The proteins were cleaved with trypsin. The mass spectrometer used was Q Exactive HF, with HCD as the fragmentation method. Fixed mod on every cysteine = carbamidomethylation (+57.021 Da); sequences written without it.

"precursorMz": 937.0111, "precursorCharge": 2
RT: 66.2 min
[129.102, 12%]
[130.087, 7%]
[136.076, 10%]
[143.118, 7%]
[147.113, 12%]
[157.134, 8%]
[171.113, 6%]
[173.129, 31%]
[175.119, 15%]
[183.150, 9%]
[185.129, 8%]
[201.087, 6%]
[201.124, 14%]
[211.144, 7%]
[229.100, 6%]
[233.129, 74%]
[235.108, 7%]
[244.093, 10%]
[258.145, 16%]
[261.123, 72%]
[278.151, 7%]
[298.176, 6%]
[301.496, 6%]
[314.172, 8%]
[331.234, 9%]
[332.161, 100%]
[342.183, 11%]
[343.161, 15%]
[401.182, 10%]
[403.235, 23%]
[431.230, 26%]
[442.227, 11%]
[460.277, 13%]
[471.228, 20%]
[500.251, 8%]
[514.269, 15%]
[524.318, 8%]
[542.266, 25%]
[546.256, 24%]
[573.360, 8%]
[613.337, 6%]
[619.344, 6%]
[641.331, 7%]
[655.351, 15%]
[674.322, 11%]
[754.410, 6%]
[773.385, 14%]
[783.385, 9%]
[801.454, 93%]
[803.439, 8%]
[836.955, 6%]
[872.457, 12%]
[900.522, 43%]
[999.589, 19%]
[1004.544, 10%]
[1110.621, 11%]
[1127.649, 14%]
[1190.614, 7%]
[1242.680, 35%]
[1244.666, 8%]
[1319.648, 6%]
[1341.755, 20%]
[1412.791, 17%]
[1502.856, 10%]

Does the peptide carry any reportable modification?
None to report.

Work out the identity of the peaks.
147.113 -> y1, 331.234 -> y3, 460.277 -> y4, 573.360 -> y5, 801.454 -> y7, 900.522 -> y8, 999.589 -> y9, 1127.649 -> y10, 1242.680 -> y11, 1341.755 -> y12, 1412.791 -> y13, 836.955 -> y15++, 201.124 -> b2, 298.176 -> b3, 129.102 -> y1-H2O, 130.087 -> y1-NH3, 1110.621 -> y10-NH3, 514.269 -> b5-H2O, 613.337 -> b6-H2O, 173.129 -> a2, 314.172 -> int(LEA), 332.161 -> int(PYA), 342.183 -> int(PML), 343.161 -> int(VDQ), 431.230 -> int(PYAV), 442.227 -> int(VDQV), 471.228 -> int(PMLE), 542.266 -> int(PMLEA), 546.256 -> int(PYAVD), 655.351 -> int(PMLEAI), 136.076 -> Imm-Y

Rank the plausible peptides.
SIPYAVDQVVPMLEAIK (confident)

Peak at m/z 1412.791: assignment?
The m/z 1412.791 peak is y13, meaning the last 13 residues (AVDQVVPMLEAIK), charge 1+.

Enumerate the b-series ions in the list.
b2 and b3.

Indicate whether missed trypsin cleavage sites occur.
Zero missed sites.

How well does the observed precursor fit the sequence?
The expected m/z is 937.0106, making the error +0.5 ppm.